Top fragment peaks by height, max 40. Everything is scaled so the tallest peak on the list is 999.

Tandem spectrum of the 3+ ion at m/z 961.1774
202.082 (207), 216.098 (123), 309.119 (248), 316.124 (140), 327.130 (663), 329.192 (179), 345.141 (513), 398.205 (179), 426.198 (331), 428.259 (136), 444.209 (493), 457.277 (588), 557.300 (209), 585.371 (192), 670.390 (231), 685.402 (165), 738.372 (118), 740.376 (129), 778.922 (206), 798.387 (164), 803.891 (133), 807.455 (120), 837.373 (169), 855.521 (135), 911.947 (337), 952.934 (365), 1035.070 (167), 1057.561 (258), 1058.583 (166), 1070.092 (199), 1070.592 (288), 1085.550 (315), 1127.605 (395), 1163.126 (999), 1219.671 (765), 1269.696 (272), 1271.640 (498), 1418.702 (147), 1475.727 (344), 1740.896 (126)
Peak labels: y5 (457.277), y6 (585.371), y20(2+) (1070.092), y21(2+) (1127.605), y22(2+) (1163.126), y23(2+) (1219.671), b3 (345.141), b4 (444.209), b5 (557.300), b3-H2O (327.130), b4-H2O (426.198), internal SQ (216.098), y20(2+) 13C (1070.592)
Best match: ESQVIADAEVVQEQVKEETAIKPAAAK (prob. 90%)
Theoretical neutral mass: 2880.5080 Da
Taxon: Mus musculus
Measured neutral mass: 2880.510 Da

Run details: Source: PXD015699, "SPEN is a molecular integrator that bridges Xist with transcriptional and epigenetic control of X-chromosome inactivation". The sample material stems from Mus musculus. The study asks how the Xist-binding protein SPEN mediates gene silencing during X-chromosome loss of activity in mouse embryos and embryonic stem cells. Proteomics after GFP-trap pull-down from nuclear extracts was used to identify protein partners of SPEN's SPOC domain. Recorded for this sample: material: nuclear extract; extract: GFP-trap immunoprecipitate. Proteins were subjected to digestion with trypsin. Which instrument and fragmentation? Q Exactive HF-X and HCD.